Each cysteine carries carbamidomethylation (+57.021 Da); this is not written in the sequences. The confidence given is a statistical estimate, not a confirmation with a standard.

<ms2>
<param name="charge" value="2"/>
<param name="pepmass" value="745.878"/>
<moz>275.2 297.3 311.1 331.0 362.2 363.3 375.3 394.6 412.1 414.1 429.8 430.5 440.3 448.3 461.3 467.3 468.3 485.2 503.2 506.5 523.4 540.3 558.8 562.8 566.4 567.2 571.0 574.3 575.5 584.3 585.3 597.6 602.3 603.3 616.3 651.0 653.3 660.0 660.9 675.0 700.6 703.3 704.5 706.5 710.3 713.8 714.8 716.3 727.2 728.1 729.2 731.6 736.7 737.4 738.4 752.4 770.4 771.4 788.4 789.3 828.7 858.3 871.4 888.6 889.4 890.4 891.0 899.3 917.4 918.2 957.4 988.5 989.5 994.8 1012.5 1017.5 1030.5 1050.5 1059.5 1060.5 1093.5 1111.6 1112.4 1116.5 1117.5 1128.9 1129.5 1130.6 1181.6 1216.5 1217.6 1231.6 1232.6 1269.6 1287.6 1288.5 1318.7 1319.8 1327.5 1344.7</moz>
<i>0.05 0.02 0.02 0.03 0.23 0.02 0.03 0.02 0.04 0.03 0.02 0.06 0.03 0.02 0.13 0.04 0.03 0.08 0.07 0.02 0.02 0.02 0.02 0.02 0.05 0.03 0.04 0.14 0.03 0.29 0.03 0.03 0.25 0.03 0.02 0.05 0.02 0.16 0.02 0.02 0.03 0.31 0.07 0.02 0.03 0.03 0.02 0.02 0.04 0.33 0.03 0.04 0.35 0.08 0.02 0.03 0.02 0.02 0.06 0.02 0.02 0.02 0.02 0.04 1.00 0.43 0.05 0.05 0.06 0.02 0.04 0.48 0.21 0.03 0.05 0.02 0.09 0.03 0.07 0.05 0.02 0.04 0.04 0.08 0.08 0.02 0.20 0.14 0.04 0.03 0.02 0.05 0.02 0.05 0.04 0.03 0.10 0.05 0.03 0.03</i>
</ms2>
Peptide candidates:
1. ATSDGAVWEIVSAGK: 0.99
Modifications: none
Molecular formula: C65H103N17O23
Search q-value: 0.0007
Protein match: MACPF domain-containing protein (KP509_30G052100, A0A8T2R2C8)
Species: Ceratopteris richardii
Precursor neutral mass: 1489.741 Da
Residues the ladder does not order: A1-T2
Marked peaks: y3 275.2, y4 362.2, y4 M+1 363.3, b5-H2O 414.1, y5 461.3, b6-H2O 485.2, b6 503.2, y11^2+ 558.8, y6 574.3, y6 M+1 575.5, b7-H2O 584.3, b7-H2O M+1 585.3, b7 602.3, b7 M+1 603.3, y12^2+ 616.3, y13^2+ 660.0, y7 703.3, prec-H2O^2+ 736.7, b8-H2O 770.4, b8 788.4, b8 M+1 789.3, y8 889.4, y8 M+1 890.4, b9-H2O 899.3, b9 917.4, y9 988.5, y9 M+1 989.5, b10-H2O 1012.5, b10 1030.5, y10 1059.5, y10 M+1 1060.5, b11-H2O 1111.6, b11 1129.5, b11 M+1 1130.6, b12 1216.5, b12 M+1 1217.6, y12 1231.6, y12 M+1 1232.6, b13-H2O 1269.6, b13 1287.6, b13 M+1 1288.5, y13 1318.7, y13 M+1 1319.8, b14 1344.7

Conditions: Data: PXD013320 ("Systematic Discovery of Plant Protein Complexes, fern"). Sample source (organism): Ceratopteris richardii. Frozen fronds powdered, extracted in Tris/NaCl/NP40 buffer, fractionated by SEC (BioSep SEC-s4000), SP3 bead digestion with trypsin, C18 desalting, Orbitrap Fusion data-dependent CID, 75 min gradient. Sample details: run type: fraction series; material: frond extract; extract: native extract, size exclusion chromatography. The digesting enzyme was trypsin. The instrument was Orbitrap Fusion. MS2 resolution: low (0.5 m/z tolerance).